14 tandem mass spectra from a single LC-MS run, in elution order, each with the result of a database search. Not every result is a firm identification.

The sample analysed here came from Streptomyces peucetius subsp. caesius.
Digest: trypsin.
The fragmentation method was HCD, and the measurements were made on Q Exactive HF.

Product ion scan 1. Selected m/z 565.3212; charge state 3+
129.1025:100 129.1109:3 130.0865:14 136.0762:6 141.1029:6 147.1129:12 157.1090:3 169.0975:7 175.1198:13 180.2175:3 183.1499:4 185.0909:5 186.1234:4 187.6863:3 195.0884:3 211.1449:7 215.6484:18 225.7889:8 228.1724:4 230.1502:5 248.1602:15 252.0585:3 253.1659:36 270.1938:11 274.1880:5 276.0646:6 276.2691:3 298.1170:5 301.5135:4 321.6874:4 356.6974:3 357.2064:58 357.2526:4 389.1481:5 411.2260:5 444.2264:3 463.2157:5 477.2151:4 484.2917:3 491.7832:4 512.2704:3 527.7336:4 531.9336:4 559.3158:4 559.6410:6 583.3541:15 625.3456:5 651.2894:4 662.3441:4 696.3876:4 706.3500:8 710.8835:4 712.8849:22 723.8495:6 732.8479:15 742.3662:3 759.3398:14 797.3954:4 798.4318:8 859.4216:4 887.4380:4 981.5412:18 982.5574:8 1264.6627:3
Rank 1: LRPAVSGK[Carbamidomethyl]DAPDRVR - long shot; else LRPAVSGKD[Carbamidomethyl]APDRVR - long shot
Explained peaks for the leading candidate: 357.2064 y6++, 253.1659 b2-NH3, 712.8849 y13++, 215.6484 y3++, 981.5412 b9, 175.1198 y1, 270.1938 b2, 559.6410 precursor-NH3+++, 625.3456 y5-NH3, 274.1880 y2, 710.8835 b13++, 696.3876 y6-NH3, 559.3158 precursor-H2O+++, 321.6874 y5++, 1264.6627 b12, 157.1090 y1-H2O

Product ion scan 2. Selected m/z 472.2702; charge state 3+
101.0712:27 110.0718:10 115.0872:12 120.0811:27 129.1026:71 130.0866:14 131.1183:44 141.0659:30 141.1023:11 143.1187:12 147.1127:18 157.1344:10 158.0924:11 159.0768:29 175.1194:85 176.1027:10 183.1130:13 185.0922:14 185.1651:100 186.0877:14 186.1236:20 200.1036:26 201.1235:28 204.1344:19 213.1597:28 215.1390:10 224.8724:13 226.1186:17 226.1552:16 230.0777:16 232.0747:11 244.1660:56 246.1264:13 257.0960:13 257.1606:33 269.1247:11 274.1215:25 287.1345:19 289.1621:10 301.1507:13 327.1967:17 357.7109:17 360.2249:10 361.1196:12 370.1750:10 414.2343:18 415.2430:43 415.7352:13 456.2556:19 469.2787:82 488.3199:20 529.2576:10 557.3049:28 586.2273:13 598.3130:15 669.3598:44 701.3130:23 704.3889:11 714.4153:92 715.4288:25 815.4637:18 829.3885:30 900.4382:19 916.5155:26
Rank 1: VLTGQTTPEK[Carbamidomethyl]GVK - long shot
Explained peaks: 185.1651 a2, 714.4153 y6, 129.1026 y1-H2O, 213.1597 b2, 101.0712 imm(Q), 916.5155 y8, 488.3199 y4, 287.1345 TGQ internal, 815.4637 y7, 147.1127 y1, 357.7109 y6++, 130.0866 y1-NH3, 269.1247 TGQ-H2O internal

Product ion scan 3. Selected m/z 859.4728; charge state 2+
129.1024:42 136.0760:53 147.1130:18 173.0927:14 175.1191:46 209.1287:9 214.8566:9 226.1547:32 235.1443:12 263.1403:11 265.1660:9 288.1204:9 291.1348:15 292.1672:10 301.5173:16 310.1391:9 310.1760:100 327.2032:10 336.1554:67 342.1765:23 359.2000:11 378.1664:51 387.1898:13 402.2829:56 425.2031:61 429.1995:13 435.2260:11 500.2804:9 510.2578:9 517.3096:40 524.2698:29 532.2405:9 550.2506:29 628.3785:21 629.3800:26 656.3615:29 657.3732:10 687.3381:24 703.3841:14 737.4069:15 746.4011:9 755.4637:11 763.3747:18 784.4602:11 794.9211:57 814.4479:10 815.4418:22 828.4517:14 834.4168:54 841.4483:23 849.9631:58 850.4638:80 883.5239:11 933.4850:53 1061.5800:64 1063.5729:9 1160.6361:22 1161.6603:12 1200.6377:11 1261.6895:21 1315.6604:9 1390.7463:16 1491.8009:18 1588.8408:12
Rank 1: KPTETVKVAMDDKVR as its M+1 isotope - near certain
Explained peaks: 310.1760 b3-NH3, 850.4638 precursor-NH3++, 1061.5800 y9, 849.9631 precursor-H2O++, 794.9211 y14++, 402.2829 y3, 834.4168 y7, 933.4850 y8, 175.1191 y1, 517.3096 y4, 226.1547 b2, 656.3615 b6, 1160.6361 y10, 1261.6895 y11, 1491.8009 y13, 763.3747 y6, 1390.7463 y12, 429.1995 PTET internal, 1588.8408 y14, 883.5239 b8, 784.4602 b7, 1200.6377 b11, 327.2032 b3, 500.2804 y4-NH3, 209.1287 b2-NH3, 746.4011 y13++, 1315.6604 b12

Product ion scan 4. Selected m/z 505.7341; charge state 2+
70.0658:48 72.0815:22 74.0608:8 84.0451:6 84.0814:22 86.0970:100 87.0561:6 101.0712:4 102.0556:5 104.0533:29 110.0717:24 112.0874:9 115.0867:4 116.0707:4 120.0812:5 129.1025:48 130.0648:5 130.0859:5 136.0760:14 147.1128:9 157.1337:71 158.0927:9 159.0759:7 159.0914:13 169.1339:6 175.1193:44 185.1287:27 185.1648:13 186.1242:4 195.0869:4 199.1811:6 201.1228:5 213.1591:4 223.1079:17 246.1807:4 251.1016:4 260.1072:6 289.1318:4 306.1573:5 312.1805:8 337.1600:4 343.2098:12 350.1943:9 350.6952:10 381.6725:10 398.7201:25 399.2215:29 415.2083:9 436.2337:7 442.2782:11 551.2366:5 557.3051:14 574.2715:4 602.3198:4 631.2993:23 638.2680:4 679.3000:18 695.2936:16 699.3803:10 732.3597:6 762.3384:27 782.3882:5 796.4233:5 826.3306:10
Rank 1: ALMGSNMMR - likely; else ALM[Oxidation]GANMMR - long shot
Explained peaks for the leading candidate: 86.0970 imm(L/I), 157.1337 a2, 175.1193 y1, 104.0533 imm(M), 185.1287 b2, 695.2936 y6, 826.3306 y7, 112.0874 imm(R-NH3), 158.0927 y1-NH3, 87.0561 imm(N), 551.2366 y4, 306.1573 y2, 289.1318 y2-NH3, 574.2715 b6, 638.2680 y5

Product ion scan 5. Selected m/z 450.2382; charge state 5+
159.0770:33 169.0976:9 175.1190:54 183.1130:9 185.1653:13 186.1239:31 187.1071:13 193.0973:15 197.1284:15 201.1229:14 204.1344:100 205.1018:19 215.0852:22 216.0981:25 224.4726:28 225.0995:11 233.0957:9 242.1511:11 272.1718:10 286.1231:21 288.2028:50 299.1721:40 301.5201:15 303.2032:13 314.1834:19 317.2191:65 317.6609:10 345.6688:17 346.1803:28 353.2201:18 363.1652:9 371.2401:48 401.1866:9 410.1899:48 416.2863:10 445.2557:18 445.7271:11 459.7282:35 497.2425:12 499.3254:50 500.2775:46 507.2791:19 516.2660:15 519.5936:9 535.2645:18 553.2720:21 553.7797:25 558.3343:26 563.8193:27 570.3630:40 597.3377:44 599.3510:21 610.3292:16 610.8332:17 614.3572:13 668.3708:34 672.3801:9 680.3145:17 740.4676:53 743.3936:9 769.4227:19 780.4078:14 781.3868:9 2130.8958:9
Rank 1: HSGASLHEVIKQGQENDVIGK as its M+1 isotope - very likely
Explained peaks: 204.1344 y2, 317.2191 y3, 410.1899 b8++, 459.7282 b9++, 186.1239 y2-H2O, 216.0981 SGA internal, 553.2720 b6, 314.1834 KQG internal, 535.2645 b6-H2O, 345.6688 b7++, 516.2660 b10++, 187.1071 y2-NH3, 225.0995 b2, 416.2863 y4, 401.1866 b8-H2O++

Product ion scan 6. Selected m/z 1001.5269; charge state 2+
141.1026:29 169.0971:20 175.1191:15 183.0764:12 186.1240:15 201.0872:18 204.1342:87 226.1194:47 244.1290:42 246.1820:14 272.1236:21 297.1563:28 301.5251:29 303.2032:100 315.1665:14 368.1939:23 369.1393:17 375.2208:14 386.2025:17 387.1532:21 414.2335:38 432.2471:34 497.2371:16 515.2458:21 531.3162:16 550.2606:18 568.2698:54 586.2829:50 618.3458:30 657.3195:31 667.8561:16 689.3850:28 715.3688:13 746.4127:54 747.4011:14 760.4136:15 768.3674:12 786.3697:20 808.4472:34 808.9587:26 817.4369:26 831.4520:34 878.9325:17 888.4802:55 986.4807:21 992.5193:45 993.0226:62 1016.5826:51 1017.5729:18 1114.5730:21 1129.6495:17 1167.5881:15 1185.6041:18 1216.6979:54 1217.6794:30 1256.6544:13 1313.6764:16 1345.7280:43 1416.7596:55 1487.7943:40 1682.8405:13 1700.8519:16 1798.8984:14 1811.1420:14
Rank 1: EAADKAAESLKAAGASVEVK[Carbamidomethyl] - likely
Explained peaks: 303.2032 y2, 204.1342 y1, 993.0226 precursor-NH3++, 1416.7596 y14, 888.4802 y9, 746.4127 y7, 568.2698 b6-H2O, 1216.6979 y12, 1016.5826 y10, 586.2829 b6, 992.5193 precursor-H2O++, 1345.7280 y13, 244.1290 a3, 1487.7943 y15, 414.2335 y3-H2O, 432.2471 y3, 808.4472 y16++, 657.3195 b7, 618.3458 y5, 689.3850 y6, 817.4369 y8, 387.1532 b4, 515.2458 b5, 1114.5730 b11, 272.1236 b3, 986.4807 b10, 786.3697 b8, 1185.6041 b12, 201.0872 b2, 369.1393 b4-H2O, 386.2025 AADK internal, 1129.6495 y11, 497.2371 b5-H2O, 531.3162 y4, 1313.6764 b14, 1167.5881 b12-H2O, 186.1240 y1-H2O, 1798.8984 b19, 315.1665 ADK internal, 1256.6544 b13, 1682.8405 b18-NH3, 768.3674 b8-H2O, 183.0764 b2-H2O

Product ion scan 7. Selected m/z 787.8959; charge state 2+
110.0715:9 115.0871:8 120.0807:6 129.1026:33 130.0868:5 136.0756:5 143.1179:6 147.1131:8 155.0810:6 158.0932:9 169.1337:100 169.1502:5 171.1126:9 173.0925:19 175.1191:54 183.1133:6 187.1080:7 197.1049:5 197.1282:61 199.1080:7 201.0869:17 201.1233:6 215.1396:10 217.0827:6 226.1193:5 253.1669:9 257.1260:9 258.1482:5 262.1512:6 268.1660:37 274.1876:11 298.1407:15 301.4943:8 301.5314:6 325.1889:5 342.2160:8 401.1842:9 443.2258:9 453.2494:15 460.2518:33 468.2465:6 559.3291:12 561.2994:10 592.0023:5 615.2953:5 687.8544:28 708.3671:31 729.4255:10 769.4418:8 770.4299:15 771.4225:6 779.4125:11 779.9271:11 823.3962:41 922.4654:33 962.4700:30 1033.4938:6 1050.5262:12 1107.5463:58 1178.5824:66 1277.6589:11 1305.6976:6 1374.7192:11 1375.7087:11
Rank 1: AEPVAGQVDFTPTSR - near certain
Explained peaks: 169.1337 PV-CO internal, 1178.5824 y11, 197.1282 PV internal, 1107.5463 y10, 175.1191 y1, 823.3962 y7, 268.1660 PVA internal, 922.4654 y8, 460.2518 y4, 708.3671 y6, 687.8544 y13++, 173.0925 a2, 201.0869 b2, 298.1407 b3, 453.2494 PVAGQ internal, 1050.5262 y9, 1277.6589 y12, 561.2994 y5, 158.0932 y1-NH3, 171.1126 VA internal, 257.1260 AGQ internal, 443.2258 y4-NH3, 199.1080 TP internal, 468.2465 b5, 1033.4938 y9-NH3, 262.1512 y2, 143.1179 VA-CO internal, 120.0807 imm(F), 325.1889 PVAG internal

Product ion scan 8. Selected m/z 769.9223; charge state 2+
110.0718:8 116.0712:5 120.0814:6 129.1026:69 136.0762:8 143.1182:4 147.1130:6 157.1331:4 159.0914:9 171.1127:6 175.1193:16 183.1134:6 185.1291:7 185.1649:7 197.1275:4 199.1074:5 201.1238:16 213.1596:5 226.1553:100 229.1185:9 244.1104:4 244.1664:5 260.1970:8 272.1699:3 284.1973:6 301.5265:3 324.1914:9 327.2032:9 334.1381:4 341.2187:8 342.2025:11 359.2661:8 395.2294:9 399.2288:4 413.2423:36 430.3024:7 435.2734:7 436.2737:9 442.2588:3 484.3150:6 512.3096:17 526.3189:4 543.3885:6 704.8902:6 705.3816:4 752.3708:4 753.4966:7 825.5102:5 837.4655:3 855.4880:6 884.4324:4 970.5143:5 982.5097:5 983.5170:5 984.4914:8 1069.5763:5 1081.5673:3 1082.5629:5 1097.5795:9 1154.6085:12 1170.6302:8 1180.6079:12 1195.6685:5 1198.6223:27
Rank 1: EVN[Deamidated]GQRLWLTPKP - likely
Explained peaks: 226.1553 y2-H2O, 1198.6223 b10, 201.1238 a2, 1180.6079 b10-H2O, 159.0914 imm(W), 324.1914 y3-NH3, 1097.5795 b9, 229.1185 b2, 341.2187 y3, 1170.6302 a10, 984.4914 b8, 116.0712 y1, 1069.5763 a9, 244.1664 y2

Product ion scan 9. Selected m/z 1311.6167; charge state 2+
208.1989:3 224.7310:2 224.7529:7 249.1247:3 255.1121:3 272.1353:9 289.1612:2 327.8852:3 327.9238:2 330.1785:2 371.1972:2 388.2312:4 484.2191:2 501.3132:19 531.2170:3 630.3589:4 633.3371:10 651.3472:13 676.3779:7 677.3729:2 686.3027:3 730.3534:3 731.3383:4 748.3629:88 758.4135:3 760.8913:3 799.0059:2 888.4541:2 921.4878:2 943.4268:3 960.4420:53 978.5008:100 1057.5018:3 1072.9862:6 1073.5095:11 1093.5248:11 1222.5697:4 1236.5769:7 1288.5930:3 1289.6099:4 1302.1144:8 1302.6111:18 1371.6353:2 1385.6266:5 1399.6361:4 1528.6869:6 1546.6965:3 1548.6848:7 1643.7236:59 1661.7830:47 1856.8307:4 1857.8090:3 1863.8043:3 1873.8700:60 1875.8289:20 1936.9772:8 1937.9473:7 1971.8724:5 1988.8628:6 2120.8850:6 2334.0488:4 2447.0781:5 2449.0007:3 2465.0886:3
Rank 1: VTFERDPDLYYEDGYQELVNR as its M+1 isotope - near certain
Explained peaks: 978.5008 y8, 748.3629 b6, 1873.8700 y15, 1643.7236 b13, 960.4420 b8, 1661.7830 y13, 501.3132 y4, 1302.6111 precursor-NH3++, 1093.5248 y9, 1073.5095 b9, 633.3371 b5, 272.1353 y2-NH3, 1302.1144 precursor-H2O++, 1236.5769 b10, 1548.6848 y12, 1988.8628 y16, 1072.9862 y17++, 1528.6869 b12, 2120.8850 b17, 1385.6266 y11, 2447.0781 b20, 1971.8724 y16-NH3, 731.3383 b6-NH3, 630.3589 y5, 388.2312 y3, 1856.8307 y15-NH3, 1399.6361 b11, 1222.5697 y10, 1863.8043 b15, 943.4268 b8-NH3, 730.3534 b6-H2O, 249.1247 TF internal, 758.4135 y6, 921.4878 y7, 371.1972 y3-NH3, 289.1612 y2, 330.1785 b3-H2O

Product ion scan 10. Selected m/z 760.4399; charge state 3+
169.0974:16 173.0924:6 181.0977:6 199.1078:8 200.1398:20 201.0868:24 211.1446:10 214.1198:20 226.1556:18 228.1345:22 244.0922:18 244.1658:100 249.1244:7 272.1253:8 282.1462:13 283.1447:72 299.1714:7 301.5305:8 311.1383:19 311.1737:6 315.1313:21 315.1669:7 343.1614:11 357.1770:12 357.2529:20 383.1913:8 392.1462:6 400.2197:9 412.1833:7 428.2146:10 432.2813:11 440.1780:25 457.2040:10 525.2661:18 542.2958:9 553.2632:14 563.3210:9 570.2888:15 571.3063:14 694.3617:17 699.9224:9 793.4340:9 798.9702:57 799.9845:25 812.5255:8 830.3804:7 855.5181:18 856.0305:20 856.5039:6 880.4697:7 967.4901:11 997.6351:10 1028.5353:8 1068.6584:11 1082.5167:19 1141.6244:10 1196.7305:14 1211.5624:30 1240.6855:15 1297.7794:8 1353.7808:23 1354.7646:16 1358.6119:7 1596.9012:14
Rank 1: AAAENIIPTTTGAAK[Carbamidomethyl]ATALVLPK - very likely
Explained peaks: 244.1658 y2, 798.9702 y16++, 440.1780 b5-NH3, 315.1313 AEN internal, 357.2529 y3, 214.1198 b3, 226.1556 y2-H2O, 855.5181 y17++, 570.2888 b6, 1596.9012 y16, 1196.7305 y12, 553.2632 b6-NH3, 357.1770 ENI internal, 1068.6584 y10, 343.1614 b4, 997.6351 y9, 457.2040 b5, 428.2146 AENI internal, 699.9224 y14++, 542.2958 a6, 272.1253 AAE internal, 1297.7794 y13, 812.5255 y8, 315.1669 a4

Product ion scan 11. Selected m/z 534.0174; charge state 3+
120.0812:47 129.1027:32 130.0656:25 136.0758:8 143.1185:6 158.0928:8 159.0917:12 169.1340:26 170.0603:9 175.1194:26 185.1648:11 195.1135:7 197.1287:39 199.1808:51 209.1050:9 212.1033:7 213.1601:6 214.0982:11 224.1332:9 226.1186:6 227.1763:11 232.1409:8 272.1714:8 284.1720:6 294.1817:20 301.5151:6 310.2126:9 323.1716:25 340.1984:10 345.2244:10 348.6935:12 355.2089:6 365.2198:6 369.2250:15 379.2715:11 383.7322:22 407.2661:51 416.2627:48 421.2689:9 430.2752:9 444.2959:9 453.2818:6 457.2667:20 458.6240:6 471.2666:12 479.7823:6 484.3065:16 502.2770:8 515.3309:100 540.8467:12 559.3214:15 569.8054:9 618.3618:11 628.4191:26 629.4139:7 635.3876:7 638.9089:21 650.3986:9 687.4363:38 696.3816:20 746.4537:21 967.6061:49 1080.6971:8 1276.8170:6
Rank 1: LLPPVLPNK[Methyl]VVAIGR - toss-up
Explained peaks: 515.3309 y5, 199.1808 a2, 407.2661 LPPV internal, 967.6061 y9, 416.2627 y4, 687.4363 y13++, 175.1194 y1, 638.9089 y12++, 294.1817 PPV internal, 484.3065 y9++, 540.8467 y10++, 227.1763 b2, 618.3618 PPVLPN internal, 345.2244 y3, 310.2126 PVL internal, 232.1409 y2, 1080.6971 y10, 158.0928 y1-NH3, 453.2818 PNK[Methyl]V internal, 458.6240 y13+++, 1276.8170 y12

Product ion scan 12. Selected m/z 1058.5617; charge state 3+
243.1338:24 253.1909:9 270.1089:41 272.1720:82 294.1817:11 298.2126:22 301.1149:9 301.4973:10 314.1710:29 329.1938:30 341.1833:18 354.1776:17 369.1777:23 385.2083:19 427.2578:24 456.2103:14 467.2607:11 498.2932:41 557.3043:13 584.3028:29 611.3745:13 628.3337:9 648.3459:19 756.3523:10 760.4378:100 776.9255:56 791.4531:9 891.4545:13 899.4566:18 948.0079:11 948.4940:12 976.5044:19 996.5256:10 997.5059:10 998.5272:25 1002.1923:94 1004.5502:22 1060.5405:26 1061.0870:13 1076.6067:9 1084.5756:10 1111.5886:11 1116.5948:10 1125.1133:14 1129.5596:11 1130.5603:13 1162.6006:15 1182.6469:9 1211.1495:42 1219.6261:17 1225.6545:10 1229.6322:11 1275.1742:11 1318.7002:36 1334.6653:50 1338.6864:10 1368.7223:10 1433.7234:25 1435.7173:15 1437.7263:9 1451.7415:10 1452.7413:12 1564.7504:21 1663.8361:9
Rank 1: ALLEALGDKAKDGQVVMVN[Deamidated]GSVTDPNAALFK as its M+1 isotope - very likely
Explained peaks: 760.4378 y7, 1334.6653 y13, 498.2932 b5, 314.1710 LEA internal, 1433.7234 y14, 427.2578 b4, 298.2126 b3, 1564.7504 y15, 976.5044 y9, 1219.6261 y12, 354.1776 PNAA internal, 1162.6006 y11, 611.3745 b6, 294.1817 y2, 467.2607 PNAAL internal, 1225.6545 b12, 997.5059 b20-NH3++, 1663.8361 y16, 301.1149 DGQ internal

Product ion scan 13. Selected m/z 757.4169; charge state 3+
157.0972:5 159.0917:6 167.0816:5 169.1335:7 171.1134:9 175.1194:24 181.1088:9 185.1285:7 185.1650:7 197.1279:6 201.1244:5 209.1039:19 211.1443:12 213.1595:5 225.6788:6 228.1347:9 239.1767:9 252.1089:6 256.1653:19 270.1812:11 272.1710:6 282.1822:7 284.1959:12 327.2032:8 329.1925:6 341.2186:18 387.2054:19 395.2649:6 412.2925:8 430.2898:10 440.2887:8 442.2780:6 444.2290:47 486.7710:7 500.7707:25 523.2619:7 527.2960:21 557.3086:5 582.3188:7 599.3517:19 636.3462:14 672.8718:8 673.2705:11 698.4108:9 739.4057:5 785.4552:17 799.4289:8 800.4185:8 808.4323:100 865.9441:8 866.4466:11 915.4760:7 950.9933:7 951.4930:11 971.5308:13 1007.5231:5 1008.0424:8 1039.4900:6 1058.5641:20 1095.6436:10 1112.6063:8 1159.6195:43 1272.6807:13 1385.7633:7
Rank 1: VGVLAVDPSSPFSGGALLGDRVR as its M+1 isotope - very likely
Explained peaks: 808.4323 y16++, 175.1194 y1, 527.2960 y4-H2O, 256.1653 b3, 341.2186 GVLA internal, 284.1959 VLA internal, 270.1812 GVL internal, 951.4930 y19++ isotope, 866.4466 y17++ isotope, 430.2898 y3, 440.2887 b5, 672.8718 y13++, 799.4289 y16-H2O++, 865.9441 y17++, 412.2925 a5, 915.4760 y18++, 950.9933 y19++, 157.0972 b2, 1007.5231 y20++

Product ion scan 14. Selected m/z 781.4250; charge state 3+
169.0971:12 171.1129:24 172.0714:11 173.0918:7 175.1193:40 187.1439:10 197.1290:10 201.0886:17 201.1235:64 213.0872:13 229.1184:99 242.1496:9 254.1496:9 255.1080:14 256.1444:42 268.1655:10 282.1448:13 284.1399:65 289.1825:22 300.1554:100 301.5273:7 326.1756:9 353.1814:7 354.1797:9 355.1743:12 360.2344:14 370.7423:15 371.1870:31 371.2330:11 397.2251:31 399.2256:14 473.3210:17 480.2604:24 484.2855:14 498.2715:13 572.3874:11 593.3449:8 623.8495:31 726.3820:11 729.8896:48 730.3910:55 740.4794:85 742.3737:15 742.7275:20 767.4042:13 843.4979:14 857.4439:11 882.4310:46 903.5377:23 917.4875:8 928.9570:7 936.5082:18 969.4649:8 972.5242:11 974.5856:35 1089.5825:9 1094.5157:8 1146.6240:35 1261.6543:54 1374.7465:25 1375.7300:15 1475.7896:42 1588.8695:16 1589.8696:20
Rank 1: VEAVAPWLTIDGDAYPAVIGKR as its M+1 isotope - near certain
Explained peaks: 300.1554 b3, 229.1184 b2, 740.4794 y7, 284.1399 PW internal, 201.1235 a2, 730.3910 y14-NH3++ isotope, 1261.6543 y12, 729.8896 y14-NH3++, 1475.7896 y14, 256.1444 PW-CO internal, 175.1193 y1, 1146.6240 y11, 974.5856 y9, 397.2251 PWL internal, 1374.7465 y13, 171.1129 AV internal, 903.5377 y8, 1589.8696 y15 isotope, 936.5082 y17++, 201.0886 EA internal, 473.3210 y4, 1588.8695 y15, 370.7423 y7++, 360.2344 y3, 399.2256 b4, 498.2715 PWLT internal, 282.1448 b3-H2O, 355.1743 APW internal, 169.0971 AP internal, 726.3820 PWLTID internal, 572.3874 y5, 268.1655 VAP internal, 242.1496 AVA internal, 173.0918 EA-CO internal